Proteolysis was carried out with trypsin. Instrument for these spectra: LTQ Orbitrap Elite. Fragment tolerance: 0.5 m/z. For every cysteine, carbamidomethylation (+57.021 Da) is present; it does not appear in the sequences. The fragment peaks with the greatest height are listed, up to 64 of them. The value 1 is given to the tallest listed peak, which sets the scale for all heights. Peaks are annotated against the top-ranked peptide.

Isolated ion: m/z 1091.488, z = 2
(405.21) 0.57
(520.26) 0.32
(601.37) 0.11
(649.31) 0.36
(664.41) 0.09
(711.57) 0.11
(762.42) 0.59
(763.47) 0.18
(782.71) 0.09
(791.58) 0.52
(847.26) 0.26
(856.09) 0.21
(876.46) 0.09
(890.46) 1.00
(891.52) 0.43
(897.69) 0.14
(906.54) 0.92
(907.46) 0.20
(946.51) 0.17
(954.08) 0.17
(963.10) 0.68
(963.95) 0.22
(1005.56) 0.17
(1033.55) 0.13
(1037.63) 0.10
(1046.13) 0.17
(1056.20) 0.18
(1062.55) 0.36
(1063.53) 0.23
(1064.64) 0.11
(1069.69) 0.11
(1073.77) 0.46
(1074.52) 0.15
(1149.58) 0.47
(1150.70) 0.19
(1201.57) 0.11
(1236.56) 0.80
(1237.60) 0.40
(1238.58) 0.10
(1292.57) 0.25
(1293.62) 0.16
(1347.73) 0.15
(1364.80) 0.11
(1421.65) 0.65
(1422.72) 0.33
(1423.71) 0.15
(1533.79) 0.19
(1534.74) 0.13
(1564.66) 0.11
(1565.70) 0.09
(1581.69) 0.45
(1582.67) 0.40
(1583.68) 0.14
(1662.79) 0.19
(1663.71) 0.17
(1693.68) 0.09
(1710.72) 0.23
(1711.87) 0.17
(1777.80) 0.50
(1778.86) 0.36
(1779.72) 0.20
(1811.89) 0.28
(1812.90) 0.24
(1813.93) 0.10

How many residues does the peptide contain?
Length: 19 residues.

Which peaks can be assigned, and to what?
405.21 → y_3 +TER
520.26 → y_4 +D
649.31 → y_5 +E
762.42 → y_6 +L
890.46 → y_7 +K
1005.56 → y_8 +D
1062.55 → y_9 +G
1149.58 → y_10 +S
1236.56 → y_11 +S
1364.80 → y_12 +Q
1421.65 → y_13 +G
711.57 → y_13(2+)
1581.69 → y_14 +C
791.58 → y_14(2+)
1710.72 → y_15 +E
856.09 → y_15(2+)
1811.89 → y_16 +T
906.54 → y_16(2+)
963.10 → y_17(2+) +I
1056.20 → y_18(2+) +W
601.37 → b_5
946.51 → b_8 +CGQ
1033.55 → b_9 +S
1292.57 → b_12 +SGD
1533.79 → b_14 +KL
1662.79 → b_15 +E
1777.80 → b_16 +D
1564.66 → y_14-NH3
1693.68 → y_15-NH3
954.08 → y_17-H2O(2+)
763.47 → y_6 iso1
891.52 → y_7 iso1
1063.53 → y_9 iso1
1150.70 → y_10 iso1
1237.60 → y_11 iso1
1293.62 → b_12 iso1
1422.72 → y_13 iso1
1534.74 → b_14 iso1
1565.70 → y_14-NH3 iso1
1582.67 → y_14 iso1
1663.71 → b_15 iso1
1711.87 → y_15 iso1
1778.86 → b_16 iso1
1812.90 → y_16 iso1

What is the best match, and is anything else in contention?
- AWITECGQSSGDKLEDTER [almost certain, 99%]

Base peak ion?
m/z 890.46 is due to y_7, that is, the last 7 residues (KLEDTER), charge 1+.

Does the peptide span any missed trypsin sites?
The count is 1, after K13.

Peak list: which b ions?
b5, b8, b9, b12, b14, b15 and b16.